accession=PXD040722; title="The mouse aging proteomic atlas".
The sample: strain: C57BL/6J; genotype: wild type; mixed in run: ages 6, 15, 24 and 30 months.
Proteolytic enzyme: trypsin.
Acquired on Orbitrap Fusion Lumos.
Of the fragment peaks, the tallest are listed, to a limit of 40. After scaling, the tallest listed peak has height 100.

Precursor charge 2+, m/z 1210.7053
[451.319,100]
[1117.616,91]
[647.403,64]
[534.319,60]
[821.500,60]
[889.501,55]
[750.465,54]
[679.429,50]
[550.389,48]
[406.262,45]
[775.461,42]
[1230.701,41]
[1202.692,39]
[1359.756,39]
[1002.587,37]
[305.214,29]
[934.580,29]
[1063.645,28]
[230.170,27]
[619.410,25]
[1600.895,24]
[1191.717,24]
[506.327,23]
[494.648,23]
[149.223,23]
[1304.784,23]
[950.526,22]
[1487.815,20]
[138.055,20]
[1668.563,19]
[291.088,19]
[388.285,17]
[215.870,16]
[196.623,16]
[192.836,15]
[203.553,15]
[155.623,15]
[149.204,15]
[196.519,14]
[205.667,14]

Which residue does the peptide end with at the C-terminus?
It is lysine (K).

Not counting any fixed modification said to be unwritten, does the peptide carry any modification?
Yes, this peptide has a TMTpro tag on the N-terminus and a TMTpro tag on K16.

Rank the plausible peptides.
  (tmtpro)-TQIQNIDIQQLAAEVK(tmtpro) (confidence 99%)

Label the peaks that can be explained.
cleaved tag (305.214), b1 (406.262), y1 (451.319), a2 (506.327), b2 (534.319), y2 (550.389), a3 (619.410), b3 (647.403), y3 (679.429), y4 (750.465), b4 (775.461), y5 (821.500), b5 (889.501), y6 (934.580), b6 (1002.587), b7 (1117.616), b8 (1230.701)

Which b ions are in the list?
b1, b2, b3, b4, b5, b6, b7 and b8.

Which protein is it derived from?
Apolipoprotein B-100 (Apob, E9Q414), residues 2270 to 2285.

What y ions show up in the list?
y1, y2, y3, y4, y5 and y6.